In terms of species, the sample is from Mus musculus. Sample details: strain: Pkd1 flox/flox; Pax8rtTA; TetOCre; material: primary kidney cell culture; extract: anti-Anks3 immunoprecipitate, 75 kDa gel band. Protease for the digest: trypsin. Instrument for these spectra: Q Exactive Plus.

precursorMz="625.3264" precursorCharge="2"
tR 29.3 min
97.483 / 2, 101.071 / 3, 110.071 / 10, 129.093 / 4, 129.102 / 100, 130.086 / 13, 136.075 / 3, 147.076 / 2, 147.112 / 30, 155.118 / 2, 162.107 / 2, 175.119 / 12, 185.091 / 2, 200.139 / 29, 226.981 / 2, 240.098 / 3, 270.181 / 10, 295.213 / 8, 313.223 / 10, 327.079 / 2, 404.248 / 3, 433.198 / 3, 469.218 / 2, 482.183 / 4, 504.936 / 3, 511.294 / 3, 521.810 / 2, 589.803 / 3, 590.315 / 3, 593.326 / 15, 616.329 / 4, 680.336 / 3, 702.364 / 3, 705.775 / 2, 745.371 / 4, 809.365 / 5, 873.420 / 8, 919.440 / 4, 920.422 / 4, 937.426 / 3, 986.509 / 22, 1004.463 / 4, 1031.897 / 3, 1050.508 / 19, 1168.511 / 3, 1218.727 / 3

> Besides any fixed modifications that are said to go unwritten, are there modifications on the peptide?
Yep: oxidation on M6.

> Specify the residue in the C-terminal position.
That is lysine (K).

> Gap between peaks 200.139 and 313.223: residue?
The residue mass of leucine or isoleucine (L/I) is 113.084, which matches the gap of 113.084.

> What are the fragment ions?
101.071,Q immonium
129.102,y1-H2O
130.086,y1-NH3
147.112,y1
200.139,b2
295.213,b3-H2O
313.223,b3
404.248,y4
469.218,y8 2+
589.803,y10 2+
593.326,prec-CH4SO 2+
616.329,prec-H2O 2+
680.336,y6
745.371,y7-CH4SO
809.365,y7
937.426,y8
986.509,y9-CH4SO
1004.463,b9
1050.508,y9

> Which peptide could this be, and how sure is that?
AKLQEM(+15.99)ESAVK - very high

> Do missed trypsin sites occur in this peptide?
1 skipped, after K2.

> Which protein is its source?
Myosin-9 (Myh9, Q8VDD5), residues 1792 to 1802.